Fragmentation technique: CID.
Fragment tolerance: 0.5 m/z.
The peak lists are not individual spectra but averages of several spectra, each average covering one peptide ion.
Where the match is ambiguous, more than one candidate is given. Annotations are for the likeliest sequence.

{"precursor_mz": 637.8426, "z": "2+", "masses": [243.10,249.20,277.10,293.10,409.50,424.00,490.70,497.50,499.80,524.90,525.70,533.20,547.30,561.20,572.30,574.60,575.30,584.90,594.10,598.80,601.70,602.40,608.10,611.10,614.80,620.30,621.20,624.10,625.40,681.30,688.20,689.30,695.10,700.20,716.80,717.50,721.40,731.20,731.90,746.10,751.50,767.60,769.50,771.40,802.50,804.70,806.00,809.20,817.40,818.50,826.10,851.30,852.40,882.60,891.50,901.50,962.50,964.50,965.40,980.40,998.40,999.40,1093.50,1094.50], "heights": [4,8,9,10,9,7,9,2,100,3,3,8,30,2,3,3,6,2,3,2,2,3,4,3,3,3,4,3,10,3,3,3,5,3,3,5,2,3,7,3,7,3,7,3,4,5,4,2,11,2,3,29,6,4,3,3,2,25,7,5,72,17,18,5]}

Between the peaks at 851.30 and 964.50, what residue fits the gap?
Observed 113.20, residue mass 113.08, matched to leucine or isoleucine (L/I).

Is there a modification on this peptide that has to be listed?
The answer is no.

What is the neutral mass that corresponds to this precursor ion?
With 1.00728 as the proton mass, (m/z − 1.00728) × 2 = 1273.671 Da.

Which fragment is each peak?
731.20	y6
998.40	y9 +PVA
499.80	y9++
277.10	b2 +YL
681.30	b6
851.30	b8 +GI
964.50	b9 +L
1093.50	b10 +E
293.10	y2-H2O
980.40	y9-H2O
490.70	y9-H2O++
249.20	a2
547.30	b10++ or y10-H2O++
852.40	b8 13C
965.40	b9 13C
999.40	y9 13C
1094.50	b10 13C

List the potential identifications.
YLPVAHGILEY (0.99)

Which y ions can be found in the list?
y6 and y9.

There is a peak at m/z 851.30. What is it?
The peak at m/z 851.30 comes from b8, that is, the first 8 residues (YLPVAHGI), charge 1+.